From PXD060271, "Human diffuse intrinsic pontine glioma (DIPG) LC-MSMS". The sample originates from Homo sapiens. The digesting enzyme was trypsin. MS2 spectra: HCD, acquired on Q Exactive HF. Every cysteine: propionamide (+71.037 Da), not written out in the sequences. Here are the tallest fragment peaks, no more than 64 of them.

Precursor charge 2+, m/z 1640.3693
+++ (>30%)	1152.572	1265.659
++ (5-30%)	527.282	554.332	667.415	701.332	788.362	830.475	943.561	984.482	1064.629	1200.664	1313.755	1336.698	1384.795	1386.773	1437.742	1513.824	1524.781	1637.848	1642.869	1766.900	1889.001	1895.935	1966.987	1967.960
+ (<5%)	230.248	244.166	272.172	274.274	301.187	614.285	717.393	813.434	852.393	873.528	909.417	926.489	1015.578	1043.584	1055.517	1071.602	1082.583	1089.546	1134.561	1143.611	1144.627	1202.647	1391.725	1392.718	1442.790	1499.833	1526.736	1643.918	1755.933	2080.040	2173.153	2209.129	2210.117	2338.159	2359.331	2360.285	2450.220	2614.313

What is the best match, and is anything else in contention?
  AAQVALLYLQELAEELSTALPAPVSCPEGPK - 0.99

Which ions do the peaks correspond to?
244.166,y2
301.187,y3
527.282,y5
554.332,b6
667.415,b7
701.332,y6
788.362,y7
830.475,b8
943.561,b9
984.482,y9
1055.517,y10
1071.602,b10
1134.561,y11-H2O
1152.572,y11
1200.664,b11
1265.659,y12
1313.755,b12
1336.698,y13
1384.795,b13
1437.742,y14
1513.824,b14
1524.781,y15
1637.848,y16
1642.869,b15
1755.933,b16
1766.900,y17
1895.935,y18
1966.987,y19
2080.040,y20
2209.129,y21
2210.117,y21 13C
2450.220,y23

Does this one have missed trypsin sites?
None were missed.

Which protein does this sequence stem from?
General transcription factor 3C polypeptide 2 (GTF3C2, Q8WUA4), residues 187 to 217.

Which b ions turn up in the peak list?
b6, b7, b8, b9, b10, b11, b12, b13, b14, b15 and b16.

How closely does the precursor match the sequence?
Theoretical m/z = 1640.3627, thus error = +4.0 ppm.